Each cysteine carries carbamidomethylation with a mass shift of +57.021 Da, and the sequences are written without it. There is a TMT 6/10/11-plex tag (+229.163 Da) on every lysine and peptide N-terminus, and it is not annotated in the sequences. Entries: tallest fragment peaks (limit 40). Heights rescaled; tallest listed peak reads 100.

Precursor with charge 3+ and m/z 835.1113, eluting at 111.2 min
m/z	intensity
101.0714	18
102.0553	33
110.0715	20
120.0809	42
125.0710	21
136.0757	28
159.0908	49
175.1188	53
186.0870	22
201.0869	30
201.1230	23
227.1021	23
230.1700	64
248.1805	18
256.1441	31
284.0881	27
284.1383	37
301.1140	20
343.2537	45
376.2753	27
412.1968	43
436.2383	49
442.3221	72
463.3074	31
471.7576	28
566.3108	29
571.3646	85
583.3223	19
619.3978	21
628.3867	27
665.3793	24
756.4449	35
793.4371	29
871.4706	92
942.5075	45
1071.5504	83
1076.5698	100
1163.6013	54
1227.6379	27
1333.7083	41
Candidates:
1. IVEGQDAEVGLSPWQVMLFR - confident, 99%
PTMs: only the fixed ones
Elemental formula: C111[13C]4H180N27[15N]O32S
Matched intensity: 80%
From protein: Prothrombin (F2, P00735)
Protein positions: 367-386
Species: Bos taurus
Order not shown by the fragments: P13-W14, M17-F19
What each peak is: immonium Q 101.0714, immonium E 102.0553, immonium F 120.0809, immonium W 159.0908, y1 175.1188, internal GQ 186.0870, internal AE 201.0869, internal LS 201.1230, tag ion 230.1700, internal PW-CO 256.1441, internal PW 284.1383, internal GQD 301.1140, b1 343.2537, internal PWQ 412.1968, b2 442.3221, y4 566.3108, b3 571.3646, b4 628.3867, y5 665.3793, b5 756.4449, y6 793.4371, b6 871.4706, b7 942.5075, b8 1071.5504, y8 1076.5698, y9 1163.6013, b10 1227.6379, y11 1333.7083

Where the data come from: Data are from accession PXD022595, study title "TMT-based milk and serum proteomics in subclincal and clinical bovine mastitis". Organism of origin: Bos taurus. Sample details: material: serum. The proteins had been digested by trypsin. Acquired on Q Exactive.